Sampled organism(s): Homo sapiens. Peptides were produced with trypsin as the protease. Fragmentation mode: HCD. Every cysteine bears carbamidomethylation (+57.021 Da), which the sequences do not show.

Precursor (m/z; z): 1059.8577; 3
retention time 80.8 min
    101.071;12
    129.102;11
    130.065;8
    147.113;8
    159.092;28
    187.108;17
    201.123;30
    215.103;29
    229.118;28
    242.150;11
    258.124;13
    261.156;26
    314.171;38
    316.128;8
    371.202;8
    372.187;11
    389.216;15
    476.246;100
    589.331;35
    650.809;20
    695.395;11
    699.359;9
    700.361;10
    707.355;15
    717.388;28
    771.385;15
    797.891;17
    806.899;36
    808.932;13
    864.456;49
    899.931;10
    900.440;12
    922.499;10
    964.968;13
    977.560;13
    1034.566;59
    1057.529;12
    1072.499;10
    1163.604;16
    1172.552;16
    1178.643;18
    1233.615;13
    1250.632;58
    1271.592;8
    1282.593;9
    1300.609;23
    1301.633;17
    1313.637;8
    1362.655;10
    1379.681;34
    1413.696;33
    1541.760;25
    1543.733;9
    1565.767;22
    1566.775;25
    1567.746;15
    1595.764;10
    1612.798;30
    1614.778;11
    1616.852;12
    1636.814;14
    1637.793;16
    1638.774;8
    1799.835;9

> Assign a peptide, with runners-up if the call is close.
EVLGSATRDQDQLQAWESEGLFQISQNK (0.99)

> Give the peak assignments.
ion	m/z
imm(Q)	101.071
y1-H2O	129.102
y1	147.113
imm(W)	159.092
a2	201.123
b2	229.118
int(QL)	242.150
int(AW)	258.124
y2	261.156
int(WE)	316.128
y3-H2O	371.202
y3-NH3	372.187
y3	389.216
y4	476.246
y5	589.331
b12^2	650.809
y6-NH3	700.361
b13^2	707.355
y6	717.388
b14^2	771.385
b15-H2O^2	797.891
b15^2	806.899
y7	864.456
b16^2	899.931
b16^2+i	900.440
y9	1034.566
b10	1057.529
b19^2	1072.499
y10	1163.604
b11	1172.552
y11-NH3	1233.615
y11	1250.632
b12-H2O	1282.593
b12	1300.609
y12-NH3	1362.655
y12	1379.681
b13	1413.696
b14	1541.760
y13	1565.767
y13+i	1566.775
b15-NH3	1595.764
b15	1612.798
y14	1636.814

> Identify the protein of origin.
UDP-N-acetylhexosamine pyrophosphorylase (UAP1, Q16222), residues 75 to 102.

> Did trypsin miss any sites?
Count: 1. Location: after R8.